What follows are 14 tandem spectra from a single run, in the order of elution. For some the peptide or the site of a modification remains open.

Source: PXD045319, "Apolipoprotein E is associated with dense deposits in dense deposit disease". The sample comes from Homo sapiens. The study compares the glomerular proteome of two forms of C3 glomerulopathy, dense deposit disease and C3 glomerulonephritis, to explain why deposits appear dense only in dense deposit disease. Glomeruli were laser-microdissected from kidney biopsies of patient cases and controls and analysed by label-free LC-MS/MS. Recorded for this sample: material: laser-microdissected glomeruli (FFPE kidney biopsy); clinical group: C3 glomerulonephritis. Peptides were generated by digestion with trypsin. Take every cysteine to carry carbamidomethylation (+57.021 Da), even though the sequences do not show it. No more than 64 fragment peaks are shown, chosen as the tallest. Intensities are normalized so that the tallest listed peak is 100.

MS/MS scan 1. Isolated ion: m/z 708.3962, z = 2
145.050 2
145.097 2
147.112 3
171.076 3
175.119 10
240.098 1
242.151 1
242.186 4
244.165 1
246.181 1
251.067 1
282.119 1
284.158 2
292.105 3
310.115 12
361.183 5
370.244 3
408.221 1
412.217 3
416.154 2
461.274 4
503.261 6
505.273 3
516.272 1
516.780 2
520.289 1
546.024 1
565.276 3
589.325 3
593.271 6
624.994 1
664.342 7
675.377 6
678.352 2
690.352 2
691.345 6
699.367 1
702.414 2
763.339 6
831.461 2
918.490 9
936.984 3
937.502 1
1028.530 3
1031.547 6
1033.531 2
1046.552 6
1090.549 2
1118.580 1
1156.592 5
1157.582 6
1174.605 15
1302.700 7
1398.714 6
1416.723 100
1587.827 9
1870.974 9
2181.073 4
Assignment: LKQQSELQSQVK - very high
Modifications: none; Explained intensity: 23%; Backbone bonds with an ion: 10 of 11; Source protein: Isoform 2 of Nebulette (NEBL, O76041-2); Measured neutral mass: 1414.778 Da
Fragment assignments:
145.050 2 ?
145.097 2 ?
147.112 3 y1+
171.076 3 ?
175.119 10 ?
240.098 1 ?
242.151 1 ?
242.186 4 b2+
244.165 1 ?
246.181 1 y2+
251.067 1 ?
282.119 1 ?
284.158 2 ?
292.105 3 ?
310.115 12 ?
361.183 5 ?
370.244 3 b3+
408.221 1 ?
412.217 3 ?
416.154 2 ?
461.274 4 y4+
503.261 6 ?
505.273 3 ?
516.272 1 ?
516.780 2 ?
520.289 1 ?
546.024 1 ?
565.276 3 ?
589.325 3 y5+
593.271 6 ?
624.994 1 ?
664.342 7 ?
675.377 6 ?
678.352 2 ?
690.352 2 ?
691.345 6 ?
699.367 1 ?
702.414 2 y6+
763.339 6 ?
831.461 2 y7+
918.490 9 y8+
936.984 3 ?
937.502 1 b8-H2O+
1028.530 3 y9-H2O+
1031.547 6 ?
1033.531 2 ?
1046.552 6 y9+
1090.549 2 ?
1118.580 1 ?
1156.592 5 y10-H2O+
1157.582 6 y10-NH3+
1174.605 15 y10+
1302.700 7 y11+
1398.714 6 ?
1416.723 100 ?
1587.827 9 ?
1870.974 9 ?
2181.073 4 ?

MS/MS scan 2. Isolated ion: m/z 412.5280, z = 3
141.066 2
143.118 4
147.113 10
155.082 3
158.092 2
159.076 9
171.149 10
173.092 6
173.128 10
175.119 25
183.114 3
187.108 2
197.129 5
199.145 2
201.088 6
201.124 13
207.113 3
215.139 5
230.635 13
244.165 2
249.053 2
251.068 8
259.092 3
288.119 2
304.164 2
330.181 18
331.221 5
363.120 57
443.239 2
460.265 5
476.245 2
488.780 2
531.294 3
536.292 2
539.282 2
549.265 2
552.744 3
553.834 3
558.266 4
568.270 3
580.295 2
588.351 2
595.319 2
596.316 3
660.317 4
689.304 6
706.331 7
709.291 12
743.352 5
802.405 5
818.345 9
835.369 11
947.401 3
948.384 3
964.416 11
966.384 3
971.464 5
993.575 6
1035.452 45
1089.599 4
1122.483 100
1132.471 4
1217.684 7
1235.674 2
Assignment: LSAEEMDERR - very high
Modifications: none; Explained intensity: 58%; Backbone bonds with an ion: 8 of 9; Source protein: Ras GTPase-activating-like protein IQGAP2 (IQGAP2, Q13576); Measured neutral mass: 1234.562 Da
Fragment assignments:
141.066 2 internal SA-H2O
143.118 4 ?
147.113 10 ?
155.082 3 ?
158.092 2 y1-NH3+
159.076 9 internal SA
171.149 10 ?
173.092 6 internal AE-CO
173.128 10 a2+
175.119 25 y1+
183.114 3 b2-H2O+
187.108 2 ?
197.129 5 ?
199.145 2 ?
201.088 6 internal AE
201.124 13 b2+
207.113 3 ?
215.139 5 ?
230.635 13 y3++
244.165 2 a3+
249.053 2 ?
251.068 8 ?
259.092 3 internal EE
288.119 2 internal SAE
304.164 2 ?
330.181 18 ?
331.221 5 y2+
363.120 57 ?
443.239 2 y3-NH3+
460.265 5 y3+
476.245 2 ?
488.780 2 ?
531.294 3 ?
536.292 2 ?
539.282 2 ?
549.265 2 ?
552.744 3 y9-H2O++
553.834 3 ?
558.266 4 y4-NH3+
568.270 3 ?
580.295 2 ?
588.351 2 ?
595.319 2 ?
596.316 3 ?
660.317 4 ?
689.304 6 y5-NH3+
706.331 7 y5+
709.291 12 ?
743.352 5 ?
802.405 5 ?
818.345 9 y6-NH3+
835.369 11 y6+
947.401 3 ?
948.384 3 ?
964.416 11 y7+
966.384 3 ?
971.464 5 ?
993.575 6 ?
1035.452 45 y8+
1089.599 4 ?
1122.483 100 y9+
1132.471 4 ?
1217.684 7 ?
1235.674 2 ?

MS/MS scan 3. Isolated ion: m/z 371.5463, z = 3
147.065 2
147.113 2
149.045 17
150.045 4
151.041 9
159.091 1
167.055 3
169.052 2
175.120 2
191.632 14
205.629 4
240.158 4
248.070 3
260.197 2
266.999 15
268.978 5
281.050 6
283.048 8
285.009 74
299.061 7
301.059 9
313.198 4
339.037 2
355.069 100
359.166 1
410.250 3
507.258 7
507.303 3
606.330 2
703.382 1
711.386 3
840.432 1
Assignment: VRGPPVSCIK - high
Modifications: only the fixed ones; Explained intensity: 9%; Backbone bonds with an ion: 6 of 9; Source protein: Lactotransferrin (LTF, P02788); Measured neutral mass: 1111.617 Da
Fragment assignments:
147.065 2 ?
147.113 2 y1+
149.045 17 ?
150.045 4 ?
151.041 9 ?
159.091 1 ?
167.055 3 ?
169.052 2 ?
175.120 2 ?
191.632 14 ?
205.629 4 b4++
240.158 4 ?
248.070 3 ?
260.197 2 y2+
266.999 15 ?
268.978 5 ?
281.050 6 ?
283.048 8 ?
285.009 74 ?
299.061 7 ?
301.059 9 ?
313.198 4 b3+
339.037 2 ?
355.069 100 ?
359.166 1 ?
410.250 3 b4+
507.258 7 y4+
507.303 3 b5+
606.330 2 y5+
703.382 1 y6+
711.386 3 ?
840.432 1 y8-NH3+

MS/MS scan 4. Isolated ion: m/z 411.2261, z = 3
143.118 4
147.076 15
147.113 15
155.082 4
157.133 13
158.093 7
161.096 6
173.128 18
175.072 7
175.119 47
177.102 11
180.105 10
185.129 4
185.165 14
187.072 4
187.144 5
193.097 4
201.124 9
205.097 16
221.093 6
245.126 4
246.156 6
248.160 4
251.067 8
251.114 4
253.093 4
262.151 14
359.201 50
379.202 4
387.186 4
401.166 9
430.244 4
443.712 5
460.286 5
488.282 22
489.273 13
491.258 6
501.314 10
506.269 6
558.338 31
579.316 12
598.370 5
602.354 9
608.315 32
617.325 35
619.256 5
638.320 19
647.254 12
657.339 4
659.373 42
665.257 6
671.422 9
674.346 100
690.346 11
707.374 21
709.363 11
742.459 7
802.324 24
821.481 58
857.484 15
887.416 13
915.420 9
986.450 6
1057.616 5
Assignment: SSSLDALGPTRK - very high
Modifications: none; Explained intensity: 24%; Backbone bonds with an ion: 7 of 11; Source protein: Uncharacterized protein C1orf198 (C1orf198, Q9H425); Measured neutral mass: 1230.656 Da
Fragment assignments:
143.118 4 ?
147.076 15 a2+
147.113 15 y1+
155.082 4 ?
157.133 13 ?
158.093 7 ?
161.096 6 ?
173.128 18 ?
175.072 7 b2+
175.119 47 ?
177.102 11 ?
180.105 10 ?
185.129 4 ?
185.165 14 ?
187.072 4 ?
187.144 5 ?
193.097 4 ?
201.124 9 ?
205.097 16 ?
221.093 6 ?
245.126 4 ?
246.156 6 ?
248.160 4 ?
251.067 8 ?
251.114 4 ?
253.093 4 ?
262.151 14 ?
359.201 50 ?
379.202 4 ?
387.186 4 internal SLDA
401.166 9 ?
430.244 4 ?
443.712 5 ?
460.286 5 ?
488.282 22 ?
489.273 13 ?
491.258 6 ?
501.314 10 y4+
506.269 6 ?
558.338 31 y5+
579.316 12 ?
598.370 5 ?
602.354 9 ?
608.315 32 ?
617.325 35 ?
619.256 5 ?
638.320 19 ?
647.254 12 ?
657.339 4 ?
659.373 42 ?
665.257 6 ?
671.422 9 y6+
674.346 100 b7+
690.346 11 ?
707.374 21 ?
709.363 11 ?
742.459 7 y7+
802.324 24 ?
821.481 58 ?
857.484 15 y8+
887.416 13 ?
915.420 9 ?
986.450 6 ?
1057.616 5 y10+

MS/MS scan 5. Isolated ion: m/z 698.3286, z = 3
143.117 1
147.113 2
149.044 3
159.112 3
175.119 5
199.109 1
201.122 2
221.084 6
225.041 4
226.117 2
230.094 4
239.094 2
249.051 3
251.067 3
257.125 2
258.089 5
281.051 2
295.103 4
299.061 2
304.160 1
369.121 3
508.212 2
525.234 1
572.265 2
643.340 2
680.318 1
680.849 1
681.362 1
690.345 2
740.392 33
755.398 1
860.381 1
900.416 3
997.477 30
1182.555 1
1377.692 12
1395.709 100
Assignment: SVQQEPQNGGAPCPPLEER - high
Modifications: only the fixed ones; Explained intensity: 33%; Backbone bonds with an ion: 8 of 18; Source protein: Somatomedin-B and thrombospondin type-1 domain-containing protein (SBSPON, Q8IVN8); Measured neutral mass: 2091.964 Da
Fragment assignments:
143.117 1 ?
147.113 2 ?
149.044 3 ?
159.112 3 a2+
175.119 5 y1+
199.109 1 ?
201.122 2 ?
221.084 6 ?
225.041 4 ?
226.117 2 internal GAP
230.094 4 ?
239.094 2 ?
249.051 3 ?
251.067 3 ?
257.125 2 ?
258.089 5 ?
281.051 2 ?
295.103 4 ?
299.061 2 ?
304.160 1 y2+
369.121 3 ?
508.212 2 ?
525.234 1 ?
572.265 2 b5+
643.340 2 y5+
680.318 1 ?
680.849 1 ?
681.362 1 ?
690.345 2 ?
740.392 33 y6+
755.398 1 ?
860.381 1 ?
900.416 3 y7+
997.477 30 y8+
1182.555 1 y11+
1377.692 12 ?
1395.709 100 ?

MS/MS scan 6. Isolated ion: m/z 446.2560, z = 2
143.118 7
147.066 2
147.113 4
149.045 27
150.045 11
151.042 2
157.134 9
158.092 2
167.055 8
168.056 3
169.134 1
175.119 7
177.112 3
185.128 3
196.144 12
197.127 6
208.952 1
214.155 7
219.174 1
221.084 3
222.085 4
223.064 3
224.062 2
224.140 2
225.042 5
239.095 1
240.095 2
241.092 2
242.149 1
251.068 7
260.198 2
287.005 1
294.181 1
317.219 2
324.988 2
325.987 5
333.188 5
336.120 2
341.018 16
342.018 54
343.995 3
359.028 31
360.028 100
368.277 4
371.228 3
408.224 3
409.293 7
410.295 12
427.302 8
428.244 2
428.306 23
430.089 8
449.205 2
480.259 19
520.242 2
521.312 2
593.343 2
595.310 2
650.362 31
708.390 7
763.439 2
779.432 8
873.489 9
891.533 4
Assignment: QIGIFSAR - high
Modifications: none; Explained intensity: 15%; Backbone bonds with an ion: 6 of 7; Source protein: CD177 antigen (CD177, Q8N6Q3); Measured neutral mass: 890.497 Da
Fragment assignments:
143.118 7 ?
147.066 2 ?
147.113 4 ?
149.045 27 ?
150.045 11 ?
151.042 2 ?
157.134 9 ?
158.092 2 y1-NH3+
167.055 8 ?
168.056 3 ?
169.134 1 ?
175.119 7 y1+
177.112 3 ?
185.128 3 ?
196.144 12 ?
197.127 6 ?
208.952 1 ?
214.155 7 a2+
219.174 1 ?
221.084 3 ?
222.085 4 ?
223.064 3 ?
224.062 2 ?
224.140 2 b2-H2O+
225.042 5 ?
239.095 1 ?
240.095 2 ?
241.092 2 ?
242.149 1 b2+
251.068 7 ?
260.198 2 ?
287.005 1 ?
294.181 1 ?
317.219 2 ?
324.988 2 ?
325.987 5 ?
333.188 5 y3+
336.120 2 ?
341.018 16 ?
342.018 54 ?
343.995 3 ?
359.028 31 ?
360.028 100 ?
368.277 4 ?
371.228 3 ?
408.224 3 ?
409.293 7 ?
410.295 12 ?
427.302 8 ?
428.244 2 ?
428.306 23 ?
430.089 8 ?
449.205 2 ?
480.259 19 y4+
520.242 2 ?
521.312 2 ?
593.343 2 y5+
595.310 2 ?
650.362 31 y6+
708.390 7 ?
763.439 2 y7+
779.432 8 ?
873.489 9 ?
891.533 4 ?

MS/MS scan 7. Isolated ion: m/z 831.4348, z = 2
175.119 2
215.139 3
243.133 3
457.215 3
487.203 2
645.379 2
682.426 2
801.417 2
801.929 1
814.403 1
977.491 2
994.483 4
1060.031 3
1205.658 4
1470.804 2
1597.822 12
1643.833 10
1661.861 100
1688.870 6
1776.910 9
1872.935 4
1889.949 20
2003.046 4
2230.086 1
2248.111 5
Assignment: RGGADTYSVPSVLSPR - low
Measured neutral mass: 1660.855 Da
Fragment assignments:
175.119 2 y1+
215.139 3 ?
243.133 3 ?
457.215 3 b5+
487.203 2 ?
645.379 2 ?
682.426 2 ?
801.417 2 ?
801.929 1 ?
814.403 1 ?
977.491 2 ?
994.483 4 ?
1060.031 3 ?
1205.658 4 y11+
1470.804 2 ?
1597.822 12 ?
1643.833 10 ?
1661.861 100 prec+
1688.870 6 ?
1776.910 9 ?
1872.935 4 ?
1889.949 20 ?
2003.046 4 ?
2230.086 1 ?
2248.111 5 ?
Further peaks fit a co-eluting peptide: LEEDINSSMTNSTAASRPPVTLR [z=3] - 243.133 is b2+, 487.203 is b4+, 682.426 is y6+, 1470.804 is y14+, 1688.870 is y16+, 1889.949 is y18+, 2003.046 is y19+

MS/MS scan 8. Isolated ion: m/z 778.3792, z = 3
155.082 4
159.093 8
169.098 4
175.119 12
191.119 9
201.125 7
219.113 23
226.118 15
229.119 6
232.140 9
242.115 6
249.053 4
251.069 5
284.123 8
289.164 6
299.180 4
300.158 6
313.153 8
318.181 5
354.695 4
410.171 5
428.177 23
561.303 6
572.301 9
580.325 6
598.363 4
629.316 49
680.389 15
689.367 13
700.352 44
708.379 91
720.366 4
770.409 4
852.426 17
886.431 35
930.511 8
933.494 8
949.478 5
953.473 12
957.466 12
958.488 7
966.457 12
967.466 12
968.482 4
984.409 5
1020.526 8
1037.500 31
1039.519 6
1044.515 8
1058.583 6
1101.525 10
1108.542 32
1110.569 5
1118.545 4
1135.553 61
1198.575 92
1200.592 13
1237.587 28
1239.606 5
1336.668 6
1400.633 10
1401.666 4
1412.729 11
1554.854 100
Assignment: APRPSAQPQSDPGSAWAGPWGGR - very high
Modifications: none; Explained intensity: 55%; Backbone bonds with an ion: 16 of 22; Source protein: Dendrin (DDN, O94850); Measured neutral mass: 2332.116 Da
Fragment assignments:
155.082 4 internal PG
159.093 8 immonium W
169.098 4 b2+
175.119 12 y1+
191.119 9 ?
201.125 7 ?
219.113 23 ?
226.118 15 internal QP
229.119 6 ?
232.140 9 y2+
242.115 6 internal PGS
249.053 4 ?
251.069 5 ?
284.123 8 ?
289.164 6 y3+
299.180 4 ?
300.158 6 ?
313.153 8 internal PQS
318.181 5 ?
354.695 4 b7++
410.171 5 ?
428.177 23 internal PQSD
561.303 6 ?
572.301 9 y5+
580.325 6 b6+
598.363 4 ?
629.316 49 y6+
680.389 15 a7+
689.367 13 ?
700.352 44 y7+
708.379 91 b7+
720.366 4 ?
770.409 4 ?
852.426 17 ?
886.431 35 y8+
930.511 8 ?
933.494 8 b9+
949.478 5 ?
953.473 12 ?
957.466 12 y9+
958.488 7 ?
966.457 12 ?
967.466 12 ?
968.482 4 ?
984.409 5 ?
1020.526 8 b10+
1037.500 31 ?
1039.519 6 ?
1044.515 8 y10+
1058.583 6 ?
1101.525 10 y11+
1108.542 32 ?
1110.569 5 ?
1118.545 4 ?
1135.553 61 b11+
1198.575 92 y12+
1200.592 13 ?
1237.587 28 ?
1239.606 5 ?
1336.668 6 ?
1400.633 10 y14+
1401.666 4 ?
1412.729 11 ?
1554.854 100 ?

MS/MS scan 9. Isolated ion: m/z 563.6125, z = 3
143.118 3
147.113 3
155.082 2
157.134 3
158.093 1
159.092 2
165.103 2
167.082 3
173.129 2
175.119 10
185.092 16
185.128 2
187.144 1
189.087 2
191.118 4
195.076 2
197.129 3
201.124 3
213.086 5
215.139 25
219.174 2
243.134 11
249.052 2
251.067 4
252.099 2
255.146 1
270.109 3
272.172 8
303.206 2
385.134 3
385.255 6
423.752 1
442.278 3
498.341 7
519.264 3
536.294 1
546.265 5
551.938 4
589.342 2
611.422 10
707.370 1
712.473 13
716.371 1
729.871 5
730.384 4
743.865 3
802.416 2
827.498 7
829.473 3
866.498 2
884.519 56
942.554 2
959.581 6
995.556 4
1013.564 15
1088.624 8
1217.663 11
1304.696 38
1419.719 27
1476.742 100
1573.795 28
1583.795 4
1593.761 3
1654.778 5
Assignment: DPGDSEELTRFPGLR - very high
Modifications: none; Explained intensity: 59%; Backbone bonds with an ion: 11 of 14; Source protein: Uncharacterized protein C1orf198 (C1orf198, Q9H425); Measured neutral mass: 1687.816 Da
Fragment assignments:
143.118 3 ?
147.113 3 ?
155.082 2 internal PG
157.134 3 ?
158.093 1 y1-NH3+
159.092 2 ?
165.103 2 ?
167.082 3 ?
173.129 2 ?
175.119 10 y1+
185.092 16 a2+
185.128 2 ?
187.144 1 internal LT-CO
189.087 2 ?
191.118 4 ?
195.076 2 b2-H2O+
197.129 3 internal LT-H2O
201.124 3 ?
213.086 5 b2+
215.139 25 internal LT
219.174 2 ?
243.134 11 ?
249.052 2 ?
251.067 4 ?
252.099 2 b3-H2O+
255.146 1 ?
270.109 3 b3+
272.172 8 ?
303.206 2 ?
385.134 3 b4+
385.255 6 ?
423.752 1 y7++
442.278 3 y4+
498.341 7 ?
519.264 3 ?
536.294 1 y9-NH3++
546.265 5 ?
551.938 4 ?
589.342 2 y5+
611.422 10 ?
707.370 1 ?
712.473 13 ?
716.371 1 ?
729.871 5 y13-H2O++
730.384 4 ?
743.865 3 ?
802.416 2 ?
827.498 7 ?
829.473 3 y7-NH3+
866.498 2 ?
884.519 56 ?
942.554 2 y8-NH3+
959.581 6 y8+
995.556 4 ?
1013.564 15 ?
1088.624 8 y9+
1217.663 11 y10+
1304.696 38 y11+
1419.719 27 y12+
1476.742 100 y13+
1573.795 28 y14+
1583.795 4 ?
1593.761 3 ?
1654.778 5 ?
Further peaks fit a co-eluting peptide: LEGDTLIIPR [z=2] - 243.134 is b2+, 272.172 is y2+, 385.255 is y3+, 498.341 is y4+, 611.422 is y5+, 712.473 is y6+, 827.498 is y7+, 884.519 is y8+, 1013.564 is y9+

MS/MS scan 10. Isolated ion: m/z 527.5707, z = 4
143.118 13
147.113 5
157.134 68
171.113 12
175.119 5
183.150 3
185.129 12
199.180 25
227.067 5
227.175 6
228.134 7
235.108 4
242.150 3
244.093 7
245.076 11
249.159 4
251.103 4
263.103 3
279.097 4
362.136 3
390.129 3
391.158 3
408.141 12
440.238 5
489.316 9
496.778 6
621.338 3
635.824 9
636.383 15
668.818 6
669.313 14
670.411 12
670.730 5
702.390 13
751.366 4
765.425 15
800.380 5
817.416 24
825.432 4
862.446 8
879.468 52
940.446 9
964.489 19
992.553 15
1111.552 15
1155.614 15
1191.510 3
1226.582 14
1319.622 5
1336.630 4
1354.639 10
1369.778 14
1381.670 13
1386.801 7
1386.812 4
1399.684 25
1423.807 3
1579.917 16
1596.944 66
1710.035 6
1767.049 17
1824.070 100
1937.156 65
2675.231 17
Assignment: VALGGLPLPLARPRPGAAPGAR - high
Modifications: none; Explained intensity: 37%; Backbone bonds with an ion: 7 of 21; Source protein: Protein crumbs homolog 2 (CRB2, Q5IJ48); Measured neutral mass: 2106.254 Da
Fragment assignments:
143.118 13 a2+
147.113 5 ?
157.134 68 ?
171.113 12 b2+
175.119 5 y1+
183.150 3 ?
185.129 12 ?
199.180 25 ?
227.067 5 ?
227.175 6 ?
228.134 7 internal LGG
235.108 4 ?
242.150 3 internal ALG
244.093 7 ?
245.076 11 ?
249.159 4 ?
251.103 4 ?
263.103 3 ?
279.097 4 ?
362.136 3 ?
390.129 3 ?
391.158 3 ?
408.141 12 ?
440.238 5 ?
489.316 9 ?
496.778 6 ?
621.338 3 ?
635.824 9 ?
636.383 15 ?
668.818 6 ?
669.313 14 ?
670.411 12 ?
670.730 5 ?
702.390 13 ?
751.366 4 ?
765.425 15 ?
800.380 5 ?
817.416 24 ?
825.432 4 ?
862.446 8 ?
879.468 52 ?
940.446 9 ?
964.489 19 ?
992.553 15 ?
1111.552 15 ?
1155.614 15 ?
1191.510 3 ?
1226.582 14 ?
1319.622 5 ?
1336.630 4 ?
1354.639 10 ?
1369.778 14 y14-NH3+
1381.670 13 ?
1386.801 7 ?
1386.812 4 y14+
1399.684 25 ?
1423.807 3 ?
1579.917 16 y16-NH3+
1596.944 66 y16+
1710.035 6 y17+
1767.049 17 y18+
1824.070 100 y19+
1937.156 65 y20+
2675.231 17 ?

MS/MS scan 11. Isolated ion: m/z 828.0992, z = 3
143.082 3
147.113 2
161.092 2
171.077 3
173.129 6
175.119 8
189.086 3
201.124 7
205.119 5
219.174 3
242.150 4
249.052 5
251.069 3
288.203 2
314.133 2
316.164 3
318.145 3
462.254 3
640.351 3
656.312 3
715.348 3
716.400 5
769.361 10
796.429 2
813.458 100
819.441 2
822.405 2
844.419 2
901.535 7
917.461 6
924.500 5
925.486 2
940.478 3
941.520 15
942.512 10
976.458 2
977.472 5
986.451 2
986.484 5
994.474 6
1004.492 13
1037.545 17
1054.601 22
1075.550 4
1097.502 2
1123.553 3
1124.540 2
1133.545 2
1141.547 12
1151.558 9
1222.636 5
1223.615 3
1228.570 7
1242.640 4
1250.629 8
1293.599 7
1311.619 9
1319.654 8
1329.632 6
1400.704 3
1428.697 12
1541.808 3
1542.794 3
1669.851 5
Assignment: STFNYRPGAFSTVLQPSNQVLR - very high
Modifications: none; Explained intensity: 61%; Backbone bonds with an ion: 12 of 21; Source protein: Vinexin (SORBS3, O60504); Measured neutral mass: 2481.276 Da
Fragment assignments:
143.082 3 ?
147.113 2 ?
161.092 2 a2+
171.077 3 b2-H2O+
173.129 6 internal TV-CO
175.119 8 y1+
189.086 3 b2+
201.124 7 internal TV
205.119 5 ?
219.174 3 ?
242.150 4 internal LQ
249.052 5 ?
251.069 3 ?
288.203 2 y2+
314.133 2 ?
316.164 3 ?
318.145 3 b3-H2O+
462.254 3 y8-H2O++
640.351 3 ?
656.312 3 b12-H2O++
715.348 3 ?
716.400 5 y6+
769.361 10 b6+
796.429 2 y7-NH3+
813.458 100 y7+
819.441 2 ?
822.405 2 ?
844.419 2 ?
901.535 7 ?
917.461 6 ?
924.500 5 y8-NH3+
925.486 2 ?
940.478 3 ?
941.520 15 y8+
942.512 10 ?
976.458 2 b9-H2O+
977.472 5 ?
986.451 2 ?
986.484 5 ?
994.474 6 b9+
1004.492 13 ?
1037.545 17 ?
1054.601 22 y9+
1075.550 4 ?
1097.502 2 ?
1123.553 3 b10-H2O+
1124.540 2 ?
1133.545 2 ?
1141.547 12 b10+
1151.558 9 ?
1222.636 5 ?
1223.615 3 ?
1228.570 7 b11+
1242.640 4 ?
1250.629 8 ?
1293.599 7 ?
1311.619 9 b12-H2O+
1319.654 8 ?
1329.632 6 b12+
1400.704 3 a13+
1428.697 12 b13+
1541.808 3 ?
1542.794 3 ?
1669.851 5 b15+

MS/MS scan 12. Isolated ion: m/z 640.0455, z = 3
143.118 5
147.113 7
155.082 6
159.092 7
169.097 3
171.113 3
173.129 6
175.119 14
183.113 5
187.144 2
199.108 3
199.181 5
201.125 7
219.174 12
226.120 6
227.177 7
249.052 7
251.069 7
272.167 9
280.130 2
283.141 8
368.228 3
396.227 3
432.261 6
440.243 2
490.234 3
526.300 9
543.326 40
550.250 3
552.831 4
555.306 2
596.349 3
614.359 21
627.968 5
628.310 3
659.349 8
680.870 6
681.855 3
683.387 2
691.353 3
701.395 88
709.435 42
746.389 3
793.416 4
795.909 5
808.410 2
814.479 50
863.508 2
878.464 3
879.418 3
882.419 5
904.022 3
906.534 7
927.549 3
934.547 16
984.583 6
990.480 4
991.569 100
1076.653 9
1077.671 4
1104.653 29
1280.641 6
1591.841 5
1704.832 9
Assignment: LSARPALPGAGLLSAPLSAR - very high
Modifications: none; Explained intensity: 77%; Backbone bonds with an ion: 11 of 19; Source protein: Isoform 5 of PDZ and LIM domain protein 2 (PDLIM2, Q96JY6-5); Measured neutral mass: 1917.115 Da
Fragment assignments:
143.118 5 internal GL-CO
147.113 7 ?
155.082 6 internal PG
159.092 7 ?
169.097 3 internal PA
171.113 3 internal GL
173.129 6 a2+
175.119 14 y1+
183.113 5 b2-H2O+
187.144 2 ?
199.108 3 ?
199.181 5 internal LL-CO
201.125 7 b2+
219.174 12 ?
226.120 6 internal PGA
227.177 7 internal LL
249.052 7 ?
251.069 7 ?
272.167 9 y5++
280.130 2 ?
283.141 8 internal PGAG
368.228 3 ?
396.227 3 internal PGAGL
432.261 6 b9++
440.243 2 ?
490.234 3 ?
526.300 9 y5-NH3+
543.326 40 y5+
550.250 3 ?
552.831 4 b12++
555.306 2 ?
596.349 3 b6+
614.359 21 y6+
627.968 5 ?
628.310 3 ?
659.349 8 ?
680.870 6 ?
681.855 3 ?
683.387 2 y7-H2O+
691.353 3 ?
701.395 88 y7+
709.435 42 b7+
746.389 3 ?
793.416 4 ?
795.909 5 ?
808.410 2 ?
814.479 50 y8+
863.508 2 b9+
878.464 3 ?
879.418 3 ?
882.419 5 ?
904.022 3 ?
906.534 7 ?
927.549 3 ?
934.547 16 b10+
984.583 6 y10+
990.480 4 ?
991.569 100 b11+
1076.653 9 a12+
1077.671 4 ?
1104.653 29 b12+
1280.641 6 ?
1591.841 5 ?
1704.832 9 ?

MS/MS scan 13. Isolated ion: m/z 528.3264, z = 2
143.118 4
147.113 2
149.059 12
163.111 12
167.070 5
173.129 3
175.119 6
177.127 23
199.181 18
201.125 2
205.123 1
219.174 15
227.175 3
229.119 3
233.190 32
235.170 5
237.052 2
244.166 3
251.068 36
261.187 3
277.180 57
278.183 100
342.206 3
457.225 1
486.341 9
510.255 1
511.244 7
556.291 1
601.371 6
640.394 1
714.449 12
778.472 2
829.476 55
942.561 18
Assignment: ILDLDLVVR - very high
Modifications: none; Explained intensity: 28%; Backbone bonds with an ion: 6 of 8; Source protein: Dedicator of cytokinesis protein 1 (DOCK1, Q14185); Measured neutral mass: 1054.638 Da
Fragment assignments:
143.118 4 ?
147.113 2 ?
149.059 12 ?
163.111 12 ?
167.070 5 ?
173.129 3 ?
175.119 6 y1+
177.127 23 ?
199.181 18 a2+
201.125 2 ?
205.123 1 ?
219.174 15 ?
227.175 3 b2+
229.119 3 ?
233.190 32 ?
235.170 5 ?
237.052 2 ?
244.166 3 ?
251.068 36 ?
261.187 3 ?
277.180 57 ?
278.183 100 ?
342.206 3 b3+
457.225 1 ?
486.341 9 y4+
510.255 1 ?
511.244 7 ?
556.291 1 ?
601.371 6 y5+
640.394 1 ?
714.449 12 y6+
778.472 2 ?
829.476 55 y7+
942.561 18 y8+

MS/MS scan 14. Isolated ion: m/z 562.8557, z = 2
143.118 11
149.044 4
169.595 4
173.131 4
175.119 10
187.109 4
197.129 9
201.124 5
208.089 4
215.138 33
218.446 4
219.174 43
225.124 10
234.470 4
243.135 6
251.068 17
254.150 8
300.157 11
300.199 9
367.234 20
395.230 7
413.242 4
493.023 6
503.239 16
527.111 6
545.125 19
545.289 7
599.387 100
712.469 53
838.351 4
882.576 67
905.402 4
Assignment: ELGIIPTIIR - very high
Modifications: none; Explained intensity: 60%; Backbone bonds with an ion: 5 of 9; Source protein: Probable aminopeptidase NPEPL1 (NPEPL1, Q8NDH3); Measured neutral mass: 1123.697 Da
Fragment assignments:
143.118 11 ?
149.044 4 ?
169.595 4 ?
173.131 4 ?
175.119 10 y1+
187.109 4 ?
197.129 9 ?
201.124 5 ?
208.089 4 ?
215.138 33 a2+
218.446 4 ?
219.174 43 ?
225.124 10 b2-H2O+
234.470 4 ?
243.135 6 b2+
251.068 17 ?
254.150 8 ?
300.157 11 b3+
300.199 9 y5++
367.234 20 ?
395.230 7 b4-H2O+
413.242 4 b4+
493.023 6 ?
503.239 16 ?
527.111 6 ?
545.125 19 ?
545.289 7 ?
599.387 100 y5+
712.469 53 y6+
838.351 4 ?
882.576 67 y8+
905.402 4 ?